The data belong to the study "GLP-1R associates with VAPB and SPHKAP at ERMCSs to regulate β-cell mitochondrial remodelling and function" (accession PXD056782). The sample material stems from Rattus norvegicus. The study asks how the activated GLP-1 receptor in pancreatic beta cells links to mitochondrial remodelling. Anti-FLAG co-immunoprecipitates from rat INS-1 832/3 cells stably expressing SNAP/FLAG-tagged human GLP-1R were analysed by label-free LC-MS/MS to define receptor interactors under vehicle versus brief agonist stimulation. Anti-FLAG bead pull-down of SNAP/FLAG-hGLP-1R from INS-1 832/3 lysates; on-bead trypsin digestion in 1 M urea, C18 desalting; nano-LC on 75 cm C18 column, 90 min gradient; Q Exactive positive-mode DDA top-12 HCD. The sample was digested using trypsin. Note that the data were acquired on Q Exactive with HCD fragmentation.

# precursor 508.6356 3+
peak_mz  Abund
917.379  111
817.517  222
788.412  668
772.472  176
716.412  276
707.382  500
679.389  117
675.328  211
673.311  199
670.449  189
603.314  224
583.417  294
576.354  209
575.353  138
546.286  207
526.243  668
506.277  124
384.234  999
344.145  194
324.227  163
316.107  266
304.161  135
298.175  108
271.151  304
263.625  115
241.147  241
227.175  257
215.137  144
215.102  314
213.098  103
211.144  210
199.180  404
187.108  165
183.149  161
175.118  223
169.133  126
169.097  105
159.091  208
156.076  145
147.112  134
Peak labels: y1 147.11; b4++ 241.15; b2 271.15; internal SPL 298.18; internal PLI 324.23; b3 384.23; y5 583.42; y6 670.45; a6 679.39; b6 707.38; y7 817.52
Peptide call: NRLPPEFSPLIIK (confident, 99%)
Chemical formula: C72H118N18O18
Monoisotopic mass: 1522.8871 Da
Mass error: -1.4 ppm
Share of listed intensity explained: 34%
Cleavages seen: 7 of 12
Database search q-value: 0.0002
Observed mass: 1522.885 Da
Residues the ladder does not order: N1-R2, P5-E6, P9-I12